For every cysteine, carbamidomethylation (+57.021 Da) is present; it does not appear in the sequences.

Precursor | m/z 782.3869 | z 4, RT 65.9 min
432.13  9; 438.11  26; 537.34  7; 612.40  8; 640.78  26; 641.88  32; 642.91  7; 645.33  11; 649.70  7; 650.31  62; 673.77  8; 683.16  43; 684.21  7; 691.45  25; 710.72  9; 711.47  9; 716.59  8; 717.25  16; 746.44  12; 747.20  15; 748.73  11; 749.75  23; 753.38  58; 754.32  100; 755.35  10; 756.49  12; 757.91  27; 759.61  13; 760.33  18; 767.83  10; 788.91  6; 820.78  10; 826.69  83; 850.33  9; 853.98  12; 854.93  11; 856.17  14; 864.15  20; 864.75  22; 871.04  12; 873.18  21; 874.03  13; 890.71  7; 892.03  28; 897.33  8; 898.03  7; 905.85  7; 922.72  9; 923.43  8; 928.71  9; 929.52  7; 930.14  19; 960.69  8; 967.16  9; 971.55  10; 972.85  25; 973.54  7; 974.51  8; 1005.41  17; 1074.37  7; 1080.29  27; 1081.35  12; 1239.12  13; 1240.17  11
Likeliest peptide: IPEINSSDMSAHVTSPSGHVTEAEIVPMGK[Label:13C(6)] 99%
Calculated mass: 3125.5105 Da | Backbone bonds with an ion: 10 of 29 | From protein: Filamin-B (Flnb, Q80X90) | Residues: 2121-2150 | Neutral mass: 3125.518 Da | Order not shown by the fragments: I1-D8, M9-H12, T14-G18, T21-E22, A23-E24, P27-K30
Peak labels: 438.11 y4, 537.34 y5, 641.88 b12++, 650.31 y6, 683.16 b20+++, 691.45 b13++, 757.91 y22+++, 826.69 b24+++, 850.33 y8, 856.17 b8, 873.18 y17++, 905.85 b18++, 922.72 y18++, 974.51 b19++, 1080.29 y10, 1081.35 y10 isotope, 1239.12 b24++

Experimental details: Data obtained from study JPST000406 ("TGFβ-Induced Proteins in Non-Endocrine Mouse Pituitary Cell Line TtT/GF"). Sample: Mus musculus. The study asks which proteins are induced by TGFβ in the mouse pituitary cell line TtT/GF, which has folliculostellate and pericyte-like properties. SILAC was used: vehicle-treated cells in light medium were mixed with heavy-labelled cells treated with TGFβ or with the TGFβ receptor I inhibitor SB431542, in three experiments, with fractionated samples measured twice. Proteins were cut into peptides with trypsin. The mass spectrometer used for acquisition was LTQ Orbitrap. Fragments were measured at unit resolution, so match them within 0.5 m/z.